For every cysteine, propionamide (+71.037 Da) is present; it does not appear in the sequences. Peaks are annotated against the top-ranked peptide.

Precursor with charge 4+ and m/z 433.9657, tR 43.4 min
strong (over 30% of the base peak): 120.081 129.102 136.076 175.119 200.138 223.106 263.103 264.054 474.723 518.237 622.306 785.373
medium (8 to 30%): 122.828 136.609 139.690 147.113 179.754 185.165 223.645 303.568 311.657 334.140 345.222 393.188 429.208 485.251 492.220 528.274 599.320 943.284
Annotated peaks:
  175.12 y(1) +R
  485.25 y(3) +FY
  622.31 y(4) +H
  311.66 y(4)^2
  785.37 y(5) +Y
  393.19 y(5)^2
  474.72 y(6)^2 +Y
  518.24 y(7)^2 +S
  429.21 b(4)
  528.27 b(5) +V
  599.32 b(6) +A
  200.14 AK internal
  120.08 Imm-F
  136.08 Imm-Y
Proposed peptide: NAKDVAVSYYHFYR
Conf.: 99%
Mods: none | Calculated monoisotopic mass: 1731.8369 Da | Precursor mass error: -1.8 ppm | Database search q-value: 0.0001 | From protein: Sulfotransferase 1A1 (SULT1A1, P50227) | Residues: 131-144 | Species: Bos taurus

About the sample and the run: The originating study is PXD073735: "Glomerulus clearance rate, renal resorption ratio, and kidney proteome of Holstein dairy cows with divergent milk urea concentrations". Origin (species): Bos taurus. Sample details: strain: German Holstein; material: kidney cortex and medulla; medium: total mixed ration, 15% crude protein. Enzymatic digestion was performed using trypsin. MS/MS acquired on Q Exactive HF.